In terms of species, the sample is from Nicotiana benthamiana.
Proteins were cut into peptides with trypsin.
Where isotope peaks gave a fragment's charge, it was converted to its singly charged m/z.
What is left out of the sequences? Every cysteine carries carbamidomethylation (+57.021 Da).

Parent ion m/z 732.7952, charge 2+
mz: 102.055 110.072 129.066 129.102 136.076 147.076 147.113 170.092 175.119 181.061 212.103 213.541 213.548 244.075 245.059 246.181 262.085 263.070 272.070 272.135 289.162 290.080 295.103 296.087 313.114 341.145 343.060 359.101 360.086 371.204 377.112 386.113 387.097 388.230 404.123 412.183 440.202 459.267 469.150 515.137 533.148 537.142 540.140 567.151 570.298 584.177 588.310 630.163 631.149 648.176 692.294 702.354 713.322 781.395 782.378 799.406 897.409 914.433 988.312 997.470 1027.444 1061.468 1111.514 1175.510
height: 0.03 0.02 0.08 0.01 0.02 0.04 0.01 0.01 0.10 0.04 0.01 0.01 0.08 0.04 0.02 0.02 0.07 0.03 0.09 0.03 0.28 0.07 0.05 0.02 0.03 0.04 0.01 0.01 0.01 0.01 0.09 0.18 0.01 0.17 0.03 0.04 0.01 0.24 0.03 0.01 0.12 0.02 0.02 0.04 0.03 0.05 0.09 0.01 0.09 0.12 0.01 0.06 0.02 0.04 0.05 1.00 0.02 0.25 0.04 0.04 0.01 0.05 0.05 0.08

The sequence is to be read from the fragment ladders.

Converting the precursor at m/z 732.7952 (2+) to neutral mass gives 1463.576 Da.

y-ion series, C-terminus onward, starting at 19.018 (water plus a proton):
y1 175.119: +156.101 = R
y2 289.162: +114.043 = N
y3 388.230: +99.068 = V
y4 459.267: +71.037 = A
y5 588.310: +129.043 = E
y6 702.354: +114.044 = N
y7 799.406: +97.052 = P
y8 914.433: +115.027 = D
y9 1061.468: +147.035 = M(+15.99)
y10 1175.510: +114.042 = N
Last y ion to whole peptide (MH+): 289.07 = a gap, perhaps C(+57.02) + E

Series: b; read from: N-terminus; start: a proton (1.007):
b2 290.080: +289.073 = a gap, perhaps C(+57.02) + E
b3 404.123: +114.043 = N

These singly charged ions give only part of the sequence: [289.073]NM[Oxidation]DPNEAVNR.

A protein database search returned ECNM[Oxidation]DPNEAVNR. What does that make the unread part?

289.073 = EC[Carbamidomethyl] (calculated 289.073)
The peptide's calculated mass is 1463.577 Da.

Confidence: 0.99
Peaks accounted for:
799.406  y7
289.162  y2
914.433  y8
459.267  y4
386.113  b3-H2O
388.230  y3
533.148  b4-H2O
648.176  b5-H2O
175.119  y1
272.070  b2-H2O
588.310  y5
377.112  int(NM[Oxidation]D)
1175.510  y10
262.085  a2
290.080  b2
702.354  y6
1061.468  y9
782.378  y7-NH3
1111.514  y10-CH4SO
988.312  b8-H2O
997.470  y9-CH4SO
341.145  int(PNE)
781.395  y7-H2O
412.183  int(PNEA)
570.298  y5-H2O
272.135  y2-NH3
263.070  int(M[Oxidation]D)
102.055  a1
404.123  b3
897.409  y8-NH3
537.142  int(CNM[Oxidation]D)
387.097  b3-NH3
212.103  int(PN)
371.204  y3-NH3